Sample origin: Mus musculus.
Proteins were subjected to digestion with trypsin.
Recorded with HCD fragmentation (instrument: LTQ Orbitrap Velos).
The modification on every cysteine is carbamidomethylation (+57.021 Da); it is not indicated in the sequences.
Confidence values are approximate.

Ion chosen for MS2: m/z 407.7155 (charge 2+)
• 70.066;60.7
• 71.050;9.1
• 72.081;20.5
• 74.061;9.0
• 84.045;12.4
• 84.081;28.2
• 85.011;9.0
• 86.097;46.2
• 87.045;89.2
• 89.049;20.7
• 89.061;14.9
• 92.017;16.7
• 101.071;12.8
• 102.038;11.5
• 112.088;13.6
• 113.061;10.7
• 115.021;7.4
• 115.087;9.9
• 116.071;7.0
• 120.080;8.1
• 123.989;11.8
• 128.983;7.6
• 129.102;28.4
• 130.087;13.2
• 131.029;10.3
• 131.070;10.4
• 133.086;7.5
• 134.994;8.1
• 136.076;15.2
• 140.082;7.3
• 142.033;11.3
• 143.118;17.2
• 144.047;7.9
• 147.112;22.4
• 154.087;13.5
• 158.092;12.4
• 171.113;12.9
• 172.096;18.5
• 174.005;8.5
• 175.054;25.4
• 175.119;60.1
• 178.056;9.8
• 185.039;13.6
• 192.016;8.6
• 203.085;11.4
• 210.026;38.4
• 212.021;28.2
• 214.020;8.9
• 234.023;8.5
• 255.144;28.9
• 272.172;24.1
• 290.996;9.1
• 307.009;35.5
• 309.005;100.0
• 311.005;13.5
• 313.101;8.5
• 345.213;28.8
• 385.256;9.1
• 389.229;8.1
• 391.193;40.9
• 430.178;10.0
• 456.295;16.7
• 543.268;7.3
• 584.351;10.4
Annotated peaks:
  175.119 y_1 +R
  272.172 y_2 +P
  385.256 y_3 +L
  456.295 y_4 +A
  584.351 y_5 +Q
  430.178 b_4
  543.268 b_5 +L
  158.092 y_1-17
  255.144 y_2-17
  203.085 a_2
  70.066 imm(P)
  84.045 imm(Q-17)
  86.097 imm(L/I)
  101.071 imm(Q)
  112.088 imm(R-17)
Assignment: M(ox)T(-h2o)QALPR (prob. 90%)
Chemical formula: C34H59N11O10S; Matched intensity: 27%; Bonds covered: 5 of 6; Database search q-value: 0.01; Protein match: Synapsin-1 (Syn1, O88935); Precursor neutral mass: 813.416 Da; Order not shown by the fragments: M1-T2